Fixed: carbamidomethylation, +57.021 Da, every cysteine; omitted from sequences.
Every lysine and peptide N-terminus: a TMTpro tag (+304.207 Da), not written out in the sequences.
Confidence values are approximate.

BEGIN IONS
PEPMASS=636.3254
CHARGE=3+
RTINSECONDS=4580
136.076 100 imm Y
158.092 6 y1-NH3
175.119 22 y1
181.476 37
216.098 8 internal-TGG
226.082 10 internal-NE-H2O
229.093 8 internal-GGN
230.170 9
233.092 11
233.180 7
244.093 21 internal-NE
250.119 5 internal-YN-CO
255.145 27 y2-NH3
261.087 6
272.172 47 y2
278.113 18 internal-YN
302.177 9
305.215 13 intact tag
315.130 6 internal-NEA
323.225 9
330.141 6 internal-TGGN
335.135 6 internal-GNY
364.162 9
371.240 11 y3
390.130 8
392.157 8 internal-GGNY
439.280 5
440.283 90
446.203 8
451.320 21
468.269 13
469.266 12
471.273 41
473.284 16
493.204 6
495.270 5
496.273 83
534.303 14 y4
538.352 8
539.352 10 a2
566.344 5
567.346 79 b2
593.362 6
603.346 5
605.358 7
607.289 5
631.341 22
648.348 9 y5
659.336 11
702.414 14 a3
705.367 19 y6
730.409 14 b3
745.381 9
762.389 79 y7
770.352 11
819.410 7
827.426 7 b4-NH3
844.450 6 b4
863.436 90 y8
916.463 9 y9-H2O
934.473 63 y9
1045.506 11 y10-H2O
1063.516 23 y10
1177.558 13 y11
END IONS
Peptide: VYYNEATGGNYVPR
Reliability: 99%
PTMs: only the fixed ones
Molecular formula: C80[13C]7H128N20[15N]2O26
Monoisotopic mass: 1905.9546 Da
Matched intensity: 61%
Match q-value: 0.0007
Protein match: Tubulin beta-4A chain (TUBB4A, P04350)
Position in protein: 49-62
Precursor neutral mass: 1905.954 Da
Termini: one end was not made by the enzyme

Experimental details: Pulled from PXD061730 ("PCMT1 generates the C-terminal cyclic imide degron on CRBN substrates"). Species in the dataset: Homo sapiens and Mus musculus. enzyme=trypsin. Note that the data were acquired on Orbitrap Eclipse with HCD fragmentation.